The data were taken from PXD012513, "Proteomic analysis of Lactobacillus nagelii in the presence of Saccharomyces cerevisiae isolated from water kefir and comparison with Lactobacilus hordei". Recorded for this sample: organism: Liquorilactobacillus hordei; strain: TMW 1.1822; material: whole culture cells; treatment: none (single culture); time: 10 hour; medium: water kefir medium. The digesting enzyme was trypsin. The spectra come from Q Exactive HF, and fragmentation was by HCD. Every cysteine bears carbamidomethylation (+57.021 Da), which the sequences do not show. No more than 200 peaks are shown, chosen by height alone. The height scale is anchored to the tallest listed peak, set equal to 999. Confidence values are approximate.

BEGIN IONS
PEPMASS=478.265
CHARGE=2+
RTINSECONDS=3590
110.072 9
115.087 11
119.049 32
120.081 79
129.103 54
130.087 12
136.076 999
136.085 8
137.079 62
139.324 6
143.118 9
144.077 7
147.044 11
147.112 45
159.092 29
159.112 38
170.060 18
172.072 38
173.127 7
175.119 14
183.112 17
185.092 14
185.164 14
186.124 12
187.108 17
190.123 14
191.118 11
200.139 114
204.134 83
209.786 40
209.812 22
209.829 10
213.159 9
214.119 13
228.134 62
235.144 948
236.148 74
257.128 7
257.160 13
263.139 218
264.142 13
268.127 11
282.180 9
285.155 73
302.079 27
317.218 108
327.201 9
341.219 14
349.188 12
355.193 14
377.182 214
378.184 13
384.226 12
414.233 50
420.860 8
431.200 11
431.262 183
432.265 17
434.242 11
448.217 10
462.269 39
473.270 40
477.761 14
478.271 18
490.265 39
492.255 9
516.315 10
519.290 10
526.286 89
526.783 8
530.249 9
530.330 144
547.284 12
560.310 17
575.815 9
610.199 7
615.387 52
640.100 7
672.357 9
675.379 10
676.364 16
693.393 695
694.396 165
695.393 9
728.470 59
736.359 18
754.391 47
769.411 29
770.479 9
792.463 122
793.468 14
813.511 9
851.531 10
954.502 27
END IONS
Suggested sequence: YVYVNLGK
P(correct): 0.99
Modified residues: none; Chemical formula: C46H70N10O12; Calculated mass: 954.5175 Da; Bonds covered: 7 of 7; Neutral mass: 954.515 Da; Order not shown by the fragments: none
Assigned peaks: y1 147.112; y2 204.134; y3 317.218; y4 431.262; y5 530.330; y6 693.393; y7 792.463; b2 263.139; y1-H2O 129.103; y1-NH3 130.087; y2-H2O 186.124; y2-NH3 187.108; y4-NH3 414.233; y6-NH3 676.364; a2 235.144; internal NL-CO 200.139; internal VN 214.119; internal NL 228.134; internal NLG 285.155; internal VNL 327.201; internal YVN 377.182; internal VNLG 384.226; internal YVNL 490.265; immonium Y 136.076; immonium Y M+1 137.079; a2 M+1 236.148; b2 M+1 264.142; internal YVN M+1 378.184; y4 M+1 432.265; y6 M+1 694.396; y6 M+2 695.393; y7 M+1 793.468